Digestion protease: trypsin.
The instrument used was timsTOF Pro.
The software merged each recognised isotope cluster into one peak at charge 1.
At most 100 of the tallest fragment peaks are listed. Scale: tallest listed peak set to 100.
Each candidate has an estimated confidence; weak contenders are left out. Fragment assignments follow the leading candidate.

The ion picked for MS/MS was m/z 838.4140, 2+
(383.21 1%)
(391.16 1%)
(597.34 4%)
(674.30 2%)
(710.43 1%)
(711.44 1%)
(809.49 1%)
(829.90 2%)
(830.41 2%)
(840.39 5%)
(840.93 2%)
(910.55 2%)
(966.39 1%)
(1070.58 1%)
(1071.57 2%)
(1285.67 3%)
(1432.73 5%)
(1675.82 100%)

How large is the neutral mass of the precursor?
1674.813 Da; that is (m/z − 1.00728) times 2.

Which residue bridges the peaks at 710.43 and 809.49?
The peaks are 99.06 apart, matching valine (V) with residue mass 99.07.

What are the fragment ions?
383.21 [y3 +AHR]; 597.34 [y5 +TI]; 710.43 [y6 +I]; 809.49 [y7 +V]; 910.55 [y8 +T]; 1070.58 [y9 +C[Carbamidomethyl]]; 1285.67 [y11 +SQ]; 1432.73 [y12 +F]; 391.16 [b3 +NEF]; 966.39 [b8]; 829.90 [precursor-17^2]; 1675.82 [precursor]

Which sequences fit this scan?
NEFSQC[Carbamidomethyl]TVITIAHR
Confidence in the match: 99%
Runners-up: none

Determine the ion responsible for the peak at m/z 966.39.
m/z: 966.39 | Ion: b8 | Description: the first 8 residues (NEFSQCTV), charge 1+

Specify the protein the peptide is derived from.
ATP-binding cassette sub-family C member 2 (Abcc2, Q8VI47), residues 1479 to 1492; number of other genes with the same peptide: 1.

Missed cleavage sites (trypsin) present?
No site was missed.

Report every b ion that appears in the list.
b3 and b8.